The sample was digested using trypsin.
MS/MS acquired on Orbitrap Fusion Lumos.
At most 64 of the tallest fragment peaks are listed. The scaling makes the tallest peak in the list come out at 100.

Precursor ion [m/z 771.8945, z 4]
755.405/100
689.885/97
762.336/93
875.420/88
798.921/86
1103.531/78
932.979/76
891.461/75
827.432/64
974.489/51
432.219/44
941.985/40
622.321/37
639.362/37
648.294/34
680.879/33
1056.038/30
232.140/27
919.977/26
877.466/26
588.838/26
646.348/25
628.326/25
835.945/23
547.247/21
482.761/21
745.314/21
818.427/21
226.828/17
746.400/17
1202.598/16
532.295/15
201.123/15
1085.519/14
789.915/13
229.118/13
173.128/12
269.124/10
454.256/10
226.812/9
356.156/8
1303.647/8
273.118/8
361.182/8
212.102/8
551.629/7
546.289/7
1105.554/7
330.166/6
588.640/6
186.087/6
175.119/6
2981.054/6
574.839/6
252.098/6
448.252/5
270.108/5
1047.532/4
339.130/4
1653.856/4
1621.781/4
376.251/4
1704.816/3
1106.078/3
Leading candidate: [TMTpro]-AYRPGDVLTTMSGQTVEVLNTDAEGR [99%]
Modified residues: a TMTpro tag on the N-terminus | Theoretical neutral mass: 3083.5518 Da
Identified fragments:
755.405/100 [b11^2]
689.885/97 [b10^2]
762.336/93 [y7]
875.420/88 [y8]
798.921/86 [b12^2]
1103.531/78 [y10]
932.979/76 [b15-H2O^2]
891.461/75 [b14^2]
827.432/64 [b13^2]
974.489/51 [y9]
432.219/44 [y4]
941.985/40 [b15^2]
622.321/37 [unassigned]
639.362/37 [b9^2]
648.294/34 [y6]
680.879/33 [b10-H2O^2]
1056.038/30 [b17^2]
232.140/27 [y2]
919.977/26 [unassigned]
877.466/26 [unassigned]
588.838/26 [b8^2]
646.348/25 [unassigned]
628.326/25 [unassigned]
835.945/23 [unassigned]
547.247/21 [y5]
482.761/21 [b6^2]
745.314/21 [y7-NH3]
818.427/21 [b13-H2O^2]
226.828/17 [unassigned]
746.400/17 [b11-H2O^2]
1202.598/16 [y11]
532.295/15 [b7^2]
201.123/15 [int(TV)]
1085.519/14 [y10-H2O]
789.915/13 [b12-H2O^2]
229.118/13 [int(VE)]
173.128/12 [int(TV-CO)]
269.124/10 [unassigned]
454.256/10 [unassigned]
226.812/9 [unassigned]
356.156/8 [unassigned]
1303.647/8 [y12]
273.118/8 [int(SGQ)]
361.182/8 [y3]
212.102/8 [unassigned]
551.629/7 [unassigned]
546.289/7 [unassigned]
1105.554/7 [unassigned]
330.166/6 [int(TVE)]
588.640/6 [unassigned]
186.087/6 [int(GQ)]
175.119/6 [y1]
2981.054/6 [unassigned]
574.839/6 [unassigned]
252.098/6 [unassigned]
448.252/5 [unassigned]
270.108/5 [int(PGD)]
1047.532/4 [b17-NH3^2]
339.130/4 [unassigned]
1653.856/4 [b13]
1621.781/4 [unassigned]
376.251/4 [b1]
1704.816/3 [unassigned]
1106.078/3 [unassigned]